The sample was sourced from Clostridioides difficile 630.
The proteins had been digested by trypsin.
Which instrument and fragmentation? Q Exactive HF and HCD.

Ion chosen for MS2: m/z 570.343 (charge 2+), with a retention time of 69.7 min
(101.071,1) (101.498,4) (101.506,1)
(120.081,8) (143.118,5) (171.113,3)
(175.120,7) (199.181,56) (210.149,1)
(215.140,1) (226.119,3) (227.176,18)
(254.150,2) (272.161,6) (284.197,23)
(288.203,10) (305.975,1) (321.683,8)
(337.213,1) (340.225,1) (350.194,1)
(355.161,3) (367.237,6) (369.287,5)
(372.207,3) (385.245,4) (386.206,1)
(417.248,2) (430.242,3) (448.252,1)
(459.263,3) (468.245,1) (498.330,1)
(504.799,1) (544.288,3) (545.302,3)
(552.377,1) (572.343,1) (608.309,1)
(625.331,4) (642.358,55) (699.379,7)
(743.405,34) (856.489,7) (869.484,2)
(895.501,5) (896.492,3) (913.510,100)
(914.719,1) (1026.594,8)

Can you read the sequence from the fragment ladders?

From precursor m/z 570.343 and charge 2+, the neutral mass comes to 1138.671 Da.

Here is the y series, read from the C-terminus and starting from water plus a proton (19.018):
y1 175.120: +156.102 = R
y2 288.203: +113.083 = L/I
y3 417.248: +129.045 = E
y4 545.302: +128.054 = Q
y5 642.358: +97.056 = P
y6 743.405: +101.047 = T
y7 856.489: +113.084 = L/I
y8 913.510: +57.021 = G
y9 1026.594: +113.084 = L/I
Going from the last y ion to the whole peptide (MH+): 113.08 = L/I

Take a proton (1.007) as the start and read the b series from the N-terminus:
b2 227.176: +226.169 = perhaps L/I + L/I
b3 284.197: +57.021 = G
b5 498.330: +214.133 = a gap consistent with L/I + T

LLGLTPQELR, calculated mass 1138.671 Da, is the peptide that was matched. The ladders do not distinguish L from I.

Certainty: 0.99
Peak annotations: y8 913.510, a2 199.181, y5 642.358, y6 743.405, b3 284.197, b2 227.176, y2 288.203, y9 1026.594, y5(2+) 321.683, y7 856.489, y1 175.120, GLT internal 272.161, y8-18 895.501, LG-28 internal 143.118, y5-17 625.331, LGLT internal 385.245, LG internal 171.113, y8-17 896.492, PQE internal 355.161, y4 545.302, PQ internal 226.119, y6(2+) 372.207, GLT-18 internal 254.150, y3 417.248, LT internal 215.140, PQEL internal 468.245, y9-18(2+) 504.799, y8-18(2+) 448.252, b5 498.330, immonium Q 101.071